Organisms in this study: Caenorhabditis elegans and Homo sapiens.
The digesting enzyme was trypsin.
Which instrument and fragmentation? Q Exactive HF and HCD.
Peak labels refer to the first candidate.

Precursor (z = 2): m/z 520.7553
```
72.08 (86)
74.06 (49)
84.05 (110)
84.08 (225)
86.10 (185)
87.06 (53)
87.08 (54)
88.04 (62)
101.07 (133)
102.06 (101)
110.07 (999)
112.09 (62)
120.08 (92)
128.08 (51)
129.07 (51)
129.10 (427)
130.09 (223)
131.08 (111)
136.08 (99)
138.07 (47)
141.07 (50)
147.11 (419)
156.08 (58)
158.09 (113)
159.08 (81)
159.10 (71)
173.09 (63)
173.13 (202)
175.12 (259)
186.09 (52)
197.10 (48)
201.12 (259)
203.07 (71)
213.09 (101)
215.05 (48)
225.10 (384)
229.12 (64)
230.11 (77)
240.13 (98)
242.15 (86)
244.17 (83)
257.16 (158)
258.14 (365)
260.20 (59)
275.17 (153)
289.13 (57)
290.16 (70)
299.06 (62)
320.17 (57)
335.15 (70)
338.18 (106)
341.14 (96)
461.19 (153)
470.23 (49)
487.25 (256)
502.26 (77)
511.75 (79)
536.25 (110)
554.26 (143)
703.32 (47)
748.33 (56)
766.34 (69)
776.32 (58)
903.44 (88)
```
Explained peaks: 147.11 (y1 +K) | 275.17 (y2 +Q) | 487.25 (y4 +PD) | 703.32 (y6 +SE) | 903.44 (y8 +SI) | 225.10 (b2 +HS) | 338.18 (b3 +I) | 554.26 (b5 +SE) | 766.34 (b7 +PD) | 129.10 (y1-H2O) | 130.09 (y1-NH3) | 257.16 (y2-H2O) | 258.14 (y2-NH3) | 470.23 (y4-NH3) | 320.17 (b3-H2O) | 536.25 (b5-H2O) | 748.33 (b7-H2O) | 197.10 (a2) | 511.75 (precursor-H2O²⁺) | 173.13 (internal SI-CO) | 201.12 (internal SI) | 213.09 (internal PD) | 341.14 (internal PDQ) | 84.05 (Imm-E-H2O) | 84.08 (Imm-K-NH3) | 86.10 (Imm-L/I) | 88.04 (Imm-D) | 101.07 (Imm-Q) | 102.06 (Imm-E) | 110.07 (Imm-H)
Proposed peptides:
- HSISEPDQK (0.99)
Elemental formula: C43H69N13O17 | Share of listed intensity explained: 68% | Bonds covered: 6 of 8 | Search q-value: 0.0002 | Protein's organism: Caenorhabditis elegans